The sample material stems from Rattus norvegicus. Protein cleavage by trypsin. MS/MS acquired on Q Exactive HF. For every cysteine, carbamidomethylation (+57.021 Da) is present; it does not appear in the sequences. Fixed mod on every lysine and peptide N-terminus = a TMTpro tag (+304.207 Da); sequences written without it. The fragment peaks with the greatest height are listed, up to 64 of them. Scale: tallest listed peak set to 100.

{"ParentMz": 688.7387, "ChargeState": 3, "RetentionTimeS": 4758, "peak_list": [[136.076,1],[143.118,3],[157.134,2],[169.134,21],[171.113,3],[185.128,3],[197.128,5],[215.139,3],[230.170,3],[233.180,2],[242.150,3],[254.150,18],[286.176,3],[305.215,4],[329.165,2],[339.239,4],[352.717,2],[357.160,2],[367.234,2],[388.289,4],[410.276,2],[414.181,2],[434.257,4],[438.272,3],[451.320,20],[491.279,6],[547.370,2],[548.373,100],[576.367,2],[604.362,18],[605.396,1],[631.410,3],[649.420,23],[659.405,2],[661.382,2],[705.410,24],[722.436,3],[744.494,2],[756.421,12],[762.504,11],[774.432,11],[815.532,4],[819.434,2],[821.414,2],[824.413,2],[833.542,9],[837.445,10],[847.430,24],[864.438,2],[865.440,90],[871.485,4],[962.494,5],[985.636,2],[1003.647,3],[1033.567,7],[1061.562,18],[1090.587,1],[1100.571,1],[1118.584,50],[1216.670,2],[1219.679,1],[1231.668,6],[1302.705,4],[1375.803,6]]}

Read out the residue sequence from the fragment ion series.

Precursor at m/z 688.7387 and 3+, hence neutral mass 2063.194 Da.

Start at 19.018 (water plus a proton) and follow the y series from the C-terminus:
y1 451.320: +432.302 = K(+304.21)
y2 548.373: +97.053 = P
y3 649.420: +101.047 = T
y4 762.504: +113.084 = L/I
y5 833.542: +71.038 = A
y7 1003.647: +170.105 = maybe A + V, or G + L/I; order not shown
Delta mass, final y ion to intact peptide (MH+): 1060.55 = residues not identified by this step

b ladder from the N-terminus, baseline proton = 1.007:
b1 434.257: +433.250 = E with the terminal +304.21
b2 491.279: +57.022 = G
b3 604.362: +113.083 = L/I
b4 705.410: +101.048 = T
b5 865.440: +160.030 = C(+57.02)
b6 962.494: +97.054 = P
b7 1061.562: +99.068 = V
b8 1118.584: +57.022 = G
b9 1231.668: +113.084 = L/I
b10 1302.705: +71.037 = A

The match is the peptide EGLTCPVGIALTPK. Its calculated mass is 2063.195 Da. The steps do not tell L from I, so the letters chosen there are not shown by the ladders.

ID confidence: firm
Interpreted peaks:
451.320	y1
548.373	y2
649.420	y3
762.504	y4
833.542	y5
1003.647	y7
434.257	b1
491.279	b2
604.362	b3
705.410	b4
865.440	b5
962.494	b6
1061.562	b7
1118.584	b8
1231.668	b9
1302.705	b10
631.410	y3-H2O
744.494	y4-H2O
815.532	y5-H2O
985.636	y7-H2O
847.430	b5-H2O
1100.571	b8-H2O
576.367	a3
837.445	a5
1033.567	a7
1090.587	a8
143.118	GL-CO internal
157.134	IA-CO internal
169.134	PV-CO internal
171.113	GL internal
185.128	IA internal
197.128	PV internal
215.139	LT internal
242.150	GIA internal
254.150	PVG internal
286.176	ALT internal
357.160	CPV internal
367.234	PVGI internal
414.181	CPVG internal
438.272	PVGIA internal
305.215	tag ion